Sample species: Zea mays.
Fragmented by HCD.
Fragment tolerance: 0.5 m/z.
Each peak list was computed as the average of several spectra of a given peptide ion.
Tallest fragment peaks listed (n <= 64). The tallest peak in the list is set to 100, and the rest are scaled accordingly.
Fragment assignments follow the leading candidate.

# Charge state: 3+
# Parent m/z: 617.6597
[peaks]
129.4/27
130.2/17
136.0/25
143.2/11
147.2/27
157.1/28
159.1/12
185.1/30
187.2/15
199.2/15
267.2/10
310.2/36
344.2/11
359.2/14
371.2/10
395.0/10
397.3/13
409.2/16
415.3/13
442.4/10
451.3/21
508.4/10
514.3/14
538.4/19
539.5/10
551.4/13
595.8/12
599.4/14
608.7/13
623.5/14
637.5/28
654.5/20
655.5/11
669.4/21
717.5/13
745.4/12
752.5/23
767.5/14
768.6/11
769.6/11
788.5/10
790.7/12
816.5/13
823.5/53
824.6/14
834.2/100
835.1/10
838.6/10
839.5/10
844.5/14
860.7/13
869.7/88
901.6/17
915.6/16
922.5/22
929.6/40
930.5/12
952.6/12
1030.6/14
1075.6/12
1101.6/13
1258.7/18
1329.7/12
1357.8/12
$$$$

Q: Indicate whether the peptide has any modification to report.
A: No.

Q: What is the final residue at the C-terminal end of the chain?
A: The residue is lysine (K).

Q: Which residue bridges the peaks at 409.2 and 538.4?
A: Peak-to-peak difference 129.2; matches glutamate (E), residue mass 129.0.

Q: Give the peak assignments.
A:
147.2 → y1 +K
310.2 → y2 +Y
409.2 → y3 +V
538.4 → y4 +E
637.5 → y5 +V
752.5 → y6 +D
823.5 → y7 +A
922.5 → y8 +V
790.7 → y14^2
834.2 → y15^2 +S
869.7 → y16^2 +A
185.1 → b2 +IA
669.4 → b7
929.6 → b9 +PY
860.7 → y16-18^2
157.1 → a2
824.6 → y7 iso1
930.5 → b9 iso1

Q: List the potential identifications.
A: IASGRPSPYVADVEVYK (prob. 0.99)